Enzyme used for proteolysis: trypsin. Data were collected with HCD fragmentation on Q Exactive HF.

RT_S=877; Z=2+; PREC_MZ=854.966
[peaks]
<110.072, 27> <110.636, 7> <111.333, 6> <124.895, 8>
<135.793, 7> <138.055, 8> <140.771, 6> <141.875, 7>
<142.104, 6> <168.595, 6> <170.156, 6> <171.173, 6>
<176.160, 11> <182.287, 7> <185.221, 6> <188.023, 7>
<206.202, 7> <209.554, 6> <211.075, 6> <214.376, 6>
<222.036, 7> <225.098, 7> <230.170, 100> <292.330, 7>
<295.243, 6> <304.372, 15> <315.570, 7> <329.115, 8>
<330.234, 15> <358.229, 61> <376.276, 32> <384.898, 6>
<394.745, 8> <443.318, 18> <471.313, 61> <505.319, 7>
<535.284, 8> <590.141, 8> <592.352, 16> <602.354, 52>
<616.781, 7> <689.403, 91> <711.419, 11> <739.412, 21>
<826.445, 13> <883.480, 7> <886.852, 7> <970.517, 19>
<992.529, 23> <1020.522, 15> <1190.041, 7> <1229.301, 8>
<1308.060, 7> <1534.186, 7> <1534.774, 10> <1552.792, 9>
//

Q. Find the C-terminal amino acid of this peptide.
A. Lysine, K.

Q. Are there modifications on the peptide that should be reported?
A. Yes. To report: a TMT 6/10/11-plex tag on the N-terminus and a TMT 6/10/11-plex tag on K11.

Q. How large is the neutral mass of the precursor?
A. Using (m/z − 1.00728) × 2, the mass is 1707.917 Da.

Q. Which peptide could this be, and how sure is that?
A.
1. (+229.16)-QLMHSGHPSEK(+229.16): 99%

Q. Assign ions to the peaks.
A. 376.276 y1; 505.319 y2; 592.352 y3; 689.403 y4; 970.517 y7; 358.229 b1; 471.313 b2; 602.354 b3; 739.412 b4; 826.445 b5; 1020.522 b7; 330.234 a1; 443.318 a2; 711.419 a4; 992.529 a7; 225.098 internal HS; 110.072 immonium H; 230.170 whole tag

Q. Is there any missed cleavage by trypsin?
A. Zero.

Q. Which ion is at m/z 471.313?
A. The ion observed at m/z 471.313 is b2. It represents the first 2 residues (QL), charge 1+.

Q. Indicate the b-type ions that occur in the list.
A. b1, b2, b3, b4, b5 and b7.

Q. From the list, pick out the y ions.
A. y1, y2, y3, y4 and y7.